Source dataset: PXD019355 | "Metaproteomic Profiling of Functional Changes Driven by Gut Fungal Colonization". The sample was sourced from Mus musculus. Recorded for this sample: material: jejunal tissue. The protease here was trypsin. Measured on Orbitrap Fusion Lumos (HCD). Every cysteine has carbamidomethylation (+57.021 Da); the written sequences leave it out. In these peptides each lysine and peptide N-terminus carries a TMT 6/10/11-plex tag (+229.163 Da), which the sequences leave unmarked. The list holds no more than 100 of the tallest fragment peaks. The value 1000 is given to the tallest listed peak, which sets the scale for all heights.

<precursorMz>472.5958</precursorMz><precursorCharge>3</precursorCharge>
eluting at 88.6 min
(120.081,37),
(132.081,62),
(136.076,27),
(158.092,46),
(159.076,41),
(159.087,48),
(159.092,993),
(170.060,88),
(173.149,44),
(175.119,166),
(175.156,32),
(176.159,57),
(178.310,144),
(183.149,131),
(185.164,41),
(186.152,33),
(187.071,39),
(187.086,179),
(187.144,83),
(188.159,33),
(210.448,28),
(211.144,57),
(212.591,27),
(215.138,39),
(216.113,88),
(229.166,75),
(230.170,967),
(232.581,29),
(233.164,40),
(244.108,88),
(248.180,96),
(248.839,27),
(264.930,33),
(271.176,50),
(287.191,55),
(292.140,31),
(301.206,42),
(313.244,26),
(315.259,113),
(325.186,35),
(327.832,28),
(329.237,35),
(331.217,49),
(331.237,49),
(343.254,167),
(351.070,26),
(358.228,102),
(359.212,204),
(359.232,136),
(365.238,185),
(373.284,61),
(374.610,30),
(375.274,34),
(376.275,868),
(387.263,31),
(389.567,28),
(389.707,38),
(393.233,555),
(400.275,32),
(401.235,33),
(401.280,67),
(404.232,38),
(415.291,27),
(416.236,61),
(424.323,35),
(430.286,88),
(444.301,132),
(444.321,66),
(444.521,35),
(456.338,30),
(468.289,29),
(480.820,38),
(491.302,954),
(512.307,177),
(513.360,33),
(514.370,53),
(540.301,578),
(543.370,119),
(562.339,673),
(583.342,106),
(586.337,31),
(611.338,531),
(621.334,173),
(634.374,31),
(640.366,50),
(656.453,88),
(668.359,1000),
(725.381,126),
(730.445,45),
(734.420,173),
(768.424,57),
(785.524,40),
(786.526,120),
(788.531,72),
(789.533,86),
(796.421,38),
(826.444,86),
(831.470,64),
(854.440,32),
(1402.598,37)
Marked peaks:
120.081	immonium F
136.076	immonium Y
159.076	int AD-CO
159.092	immonium W
187.071	int AD
216.113	int GW-CO
230.170	whole tag
244.108	int GW
365.238	a(1)
376.275	y(1)
393.233	b(1)
491.302	y(2)
512.307	a(2)
540.301	b(2)
562.339	y(3)
583.342	a(3)
611.338	b(3)
640.366	a(4)
668.359	b(4)
826.444	a(5)
854.440	b(5)
Top candidate: YFAGWADK - near certain, 99%
Calculated monoisotopic mass: 1414.7651 Da
Error: +0.3 ppm
Explained intensity: 61%
Backbone bonds with an ion: 7 of 7
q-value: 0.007
Measured neutral mass: 1414.766 Da
Order not fixed by the main ion series: none